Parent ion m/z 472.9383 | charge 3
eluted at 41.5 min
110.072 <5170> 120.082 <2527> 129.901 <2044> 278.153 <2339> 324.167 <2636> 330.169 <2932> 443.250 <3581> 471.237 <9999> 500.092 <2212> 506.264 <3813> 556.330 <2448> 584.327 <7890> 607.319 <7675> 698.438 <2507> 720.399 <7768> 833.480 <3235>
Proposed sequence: HSVFLLLTDIMK, 99%
Molecular formula: C66H109N15O17S
Monoisotopic mass: 1415.7847 Da
Mass error: +5.9 ppm
Intensity explained: 87%
Backbone bonds with an ion: 7 of 11
Protein: inorganic diphosphatase (C3Y92_11915, A0A4P6HRG7)
Residues: 246-257
Neutral mass: 1415.793 Da
Peak labels:
110.072 → Imm-H
120.082 → Imm-F
278.153 → y2
324.167 → b3
330.169 → int. LTD
443.250 → int. LLTD
471.237 → b4
506.264 → y4
584.327 → b5
607.319 → y5
720.399 → y6
833.480 → y7

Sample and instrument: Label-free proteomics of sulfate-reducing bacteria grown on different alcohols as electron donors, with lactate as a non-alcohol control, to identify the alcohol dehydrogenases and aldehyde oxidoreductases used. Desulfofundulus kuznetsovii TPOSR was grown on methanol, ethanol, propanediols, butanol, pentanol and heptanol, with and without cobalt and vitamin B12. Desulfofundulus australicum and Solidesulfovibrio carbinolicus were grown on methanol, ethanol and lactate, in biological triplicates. The sample: material: cells; genotype: wild type; treatment: electron donor: ethanol; dose: 20 mM; medium: sulfate basal medium with cobalt and vitamin B12; time: mid-exponential phase. Digest: trypsin. The instrument was Orbitrap Exploris 480, and the fragmentation method was HCD.